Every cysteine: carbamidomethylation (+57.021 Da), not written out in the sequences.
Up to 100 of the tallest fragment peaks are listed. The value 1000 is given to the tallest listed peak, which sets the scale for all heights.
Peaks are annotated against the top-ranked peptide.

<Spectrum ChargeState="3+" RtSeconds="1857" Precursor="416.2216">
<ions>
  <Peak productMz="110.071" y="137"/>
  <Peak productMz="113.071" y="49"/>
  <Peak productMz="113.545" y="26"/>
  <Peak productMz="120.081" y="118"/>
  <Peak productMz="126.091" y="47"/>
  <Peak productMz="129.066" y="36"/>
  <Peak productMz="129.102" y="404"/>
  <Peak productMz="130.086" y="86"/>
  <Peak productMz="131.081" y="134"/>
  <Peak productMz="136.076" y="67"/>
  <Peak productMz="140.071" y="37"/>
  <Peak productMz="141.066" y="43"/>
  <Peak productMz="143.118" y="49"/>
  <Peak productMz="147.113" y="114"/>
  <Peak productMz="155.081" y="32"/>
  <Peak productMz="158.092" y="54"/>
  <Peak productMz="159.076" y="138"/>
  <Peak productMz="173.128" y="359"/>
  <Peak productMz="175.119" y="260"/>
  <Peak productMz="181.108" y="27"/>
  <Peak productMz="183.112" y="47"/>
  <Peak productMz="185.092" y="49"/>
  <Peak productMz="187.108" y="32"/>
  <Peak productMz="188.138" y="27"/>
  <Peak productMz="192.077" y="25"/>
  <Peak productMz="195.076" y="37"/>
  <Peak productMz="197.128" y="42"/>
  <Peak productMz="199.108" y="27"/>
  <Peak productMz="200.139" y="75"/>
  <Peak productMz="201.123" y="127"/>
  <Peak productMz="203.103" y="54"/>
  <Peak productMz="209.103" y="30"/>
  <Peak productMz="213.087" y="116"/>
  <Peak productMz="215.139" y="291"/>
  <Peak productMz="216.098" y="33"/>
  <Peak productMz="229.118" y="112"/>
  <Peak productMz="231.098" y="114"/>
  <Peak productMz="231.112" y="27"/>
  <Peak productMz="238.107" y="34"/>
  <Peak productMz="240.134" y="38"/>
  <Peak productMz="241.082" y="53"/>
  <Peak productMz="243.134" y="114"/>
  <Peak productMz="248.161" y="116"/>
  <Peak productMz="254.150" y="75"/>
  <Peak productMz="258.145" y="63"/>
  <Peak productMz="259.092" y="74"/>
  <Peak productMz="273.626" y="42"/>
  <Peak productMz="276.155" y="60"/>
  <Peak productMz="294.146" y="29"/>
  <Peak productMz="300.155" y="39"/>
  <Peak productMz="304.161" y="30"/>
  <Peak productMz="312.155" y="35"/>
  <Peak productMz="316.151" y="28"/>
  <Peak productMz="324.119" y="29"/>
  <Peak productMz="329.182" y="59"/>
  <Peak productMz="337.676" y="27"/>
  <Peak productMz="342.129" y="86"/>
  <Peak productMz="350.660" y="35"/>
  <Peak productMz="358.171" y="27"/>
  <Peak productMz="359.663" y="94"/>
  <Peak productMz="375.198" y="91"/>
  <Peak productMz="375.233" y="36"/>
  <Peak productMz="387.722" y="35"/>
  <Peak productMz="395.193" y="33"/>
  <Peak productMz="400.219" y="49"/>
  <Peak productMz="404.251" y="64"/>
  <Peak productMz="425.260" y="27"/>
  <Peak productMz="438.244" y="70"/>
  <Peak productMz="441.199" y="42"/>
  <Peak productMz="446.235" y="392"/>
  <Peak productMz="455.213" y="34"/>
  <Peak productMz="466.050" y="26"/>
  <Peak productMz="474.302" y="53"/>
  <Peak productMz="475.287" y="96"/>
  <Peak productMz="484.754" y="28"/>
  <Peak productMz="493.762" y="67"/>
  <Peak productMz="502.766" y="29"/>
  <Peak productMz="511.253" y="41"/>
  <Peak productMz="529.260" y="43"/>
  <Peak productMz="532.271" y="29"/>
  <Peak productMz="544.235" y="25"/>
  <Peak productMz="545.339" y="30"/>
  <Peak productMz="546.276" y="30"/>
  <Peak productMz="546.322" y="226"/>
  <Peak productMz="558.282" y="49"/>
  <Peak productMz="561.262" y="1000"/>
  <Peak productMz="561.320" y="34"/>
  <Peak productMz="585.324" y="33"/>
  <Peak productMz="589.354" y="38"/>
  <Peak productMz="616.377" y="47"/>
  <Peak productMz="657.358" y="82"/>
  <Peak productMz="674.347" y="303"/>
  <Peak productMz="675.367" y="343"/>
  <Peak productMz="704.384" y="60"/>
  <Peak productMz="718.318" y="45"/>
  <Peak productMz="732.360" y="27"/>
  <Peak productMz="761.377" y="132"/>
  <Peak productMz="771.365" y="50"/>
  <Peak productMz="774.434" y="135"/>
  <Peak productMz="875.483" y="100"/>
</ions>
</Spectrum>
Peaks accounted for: 147.11 (y1 +K), 276.16 (y2 +E), 404.25 (y3 +K), 475.29 (y4 +A), 546.32 (y5 +A), 675.37 (y6 +E), 774.43 (y7 +V), 387.72 (y7 2+), 875.48 (y8 +T), 438.24 (y8 2+), 502.77 (y9 2+ +E), 243.13 (b2 +LE), 129.10 (y1-H2O), 130.09 (y1-NH3), 258.15 (y2-H2O), 657.36 (y6-H2O), 329.18 (y6-H2O 2+), 493.76 (y9-H2O 2+), 558.28 (y10-H2O 2+), 455.21 (b4-H2O), 215.14 (a2), 300.16 (internal VEA), 400.22 (internal EAAK)
Proposed peptides:
  LEETVEAAKEK (99%)
Mods: none | Mass error: -1.8 ppm | Matched intensity: 30% | Cleavages seen: 9 of 10 | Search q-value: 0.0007 | Observed mass: 1245.643 Da

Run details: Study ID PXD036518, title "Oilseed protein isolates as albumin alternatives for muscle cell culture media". Proteins were subjected to digestion with trypsin. Instrument used: Orbitrap Exploris 480. Fragmentation used: HCD.